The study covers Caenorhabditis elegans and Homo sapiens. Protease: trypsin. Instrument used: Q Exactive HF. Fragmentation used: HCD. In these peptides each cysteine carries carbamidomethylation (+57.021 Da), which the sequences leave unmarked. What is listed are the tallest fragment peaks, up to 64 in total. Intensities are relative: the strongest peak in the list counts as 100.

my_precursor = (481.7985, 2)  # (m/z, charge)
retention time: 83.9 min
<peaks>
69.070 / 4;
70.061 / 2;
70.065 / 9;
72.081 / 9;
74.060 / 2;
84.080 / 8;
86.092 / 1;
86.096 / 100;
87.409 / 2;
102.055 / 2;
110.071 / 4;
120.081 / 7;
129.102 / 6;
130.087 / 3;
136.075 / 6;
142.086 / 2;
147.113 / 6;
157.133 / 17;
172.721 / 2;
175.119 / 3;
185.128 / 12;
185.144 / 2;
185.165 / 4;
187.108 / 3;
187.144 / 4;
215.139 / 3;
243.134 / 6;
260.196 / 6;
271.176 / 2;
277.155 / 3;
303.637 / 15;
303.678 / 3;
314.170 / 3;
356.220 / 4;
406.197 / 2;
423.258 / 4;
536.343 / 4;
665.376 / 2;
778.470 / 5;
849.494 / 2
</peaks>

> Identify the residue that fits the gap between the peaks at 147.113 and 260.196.
The residue mass of leucine or isoleucine (L/I) is 113.084, which matches the gap of 113.083.

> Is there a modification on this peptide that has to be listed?
None.

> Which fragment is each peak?
  84.080 Imm-K-17
  86.096 Imm-L/I
  102.055 Imm-E
  129.102 y1-18
  130.087 y1-17
  136.075 Imm-Y
  147.113 y1
  157.133 a2
  185.128 b2
  215.139 int. IE-28
  243.134 int. IE
  260.196 y2
  277.155 int. IY
  314.170 int. AIE
  356.220 int. IEI
  406.197 int. EIY
  423.258 y3
  536.343 y4
  778.470 y6

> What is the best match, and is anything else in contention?
IAIEIYLK (prob. 0.99)

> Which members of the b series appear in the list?
b2.